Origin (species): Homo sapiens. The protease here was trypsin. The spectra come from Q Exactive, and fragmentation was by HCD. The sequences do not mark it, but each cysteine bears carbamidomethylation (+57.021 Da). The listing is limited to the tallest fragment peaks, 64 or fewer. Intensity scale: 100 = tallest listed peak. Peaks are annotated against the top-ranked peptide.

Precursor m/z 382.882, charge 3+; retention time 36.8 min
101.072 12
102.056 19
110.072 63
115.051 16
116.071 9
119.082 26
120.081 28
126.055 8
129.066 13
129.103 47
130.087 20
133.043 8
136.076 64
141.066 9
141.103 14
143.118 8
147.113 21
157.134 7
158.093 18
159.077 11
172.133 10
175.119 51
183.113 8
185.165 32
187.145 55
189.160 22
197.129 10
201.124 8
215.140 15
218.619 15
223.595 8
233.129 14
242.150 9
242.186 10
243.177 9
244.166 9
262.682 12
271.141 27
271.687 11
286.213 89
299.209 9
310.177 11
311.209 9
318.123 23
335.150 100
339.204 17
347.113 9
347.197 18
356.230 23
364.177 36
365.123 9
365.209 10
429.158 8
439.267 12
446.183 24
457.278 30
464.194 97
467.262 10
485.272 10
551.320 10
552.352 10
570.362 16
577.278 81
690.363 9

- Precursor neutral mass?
  Take the m/z, subtract 1.00728, multiply what remains by 3, and you get 1145.624 Da.

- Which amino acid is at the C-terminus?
  R (arginine).

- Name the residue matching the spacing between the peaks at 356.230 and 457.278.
  They sit 101.048 apart, and that matches threonine (T) (residue mass 101.048).

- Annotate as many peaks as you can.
  335.150 y2, 464.194 y3, 577.278 y4, 175.119 y1, 457.278 b3, 446.183 y3-H2O, 356.230 b2, 318.123 y2-NH3, 102.056 Imm-E, 158.093 y1-NH3, 339.204 b2-NH3, 570.362 b4, 439.267 b3-H2O, 552.352 b4-H2O, 690.363 y5, 223.595 y3-H2O 2+, 133.043 Imm-C(cam)

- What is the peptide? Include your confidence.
  LK(+114.04)TILECR
Certainty: 0.99
Competing matches: none close

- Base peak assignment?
  The annotation at m/z 335.150 is y2, which stands for the last 2 residues (CR), charge 1+.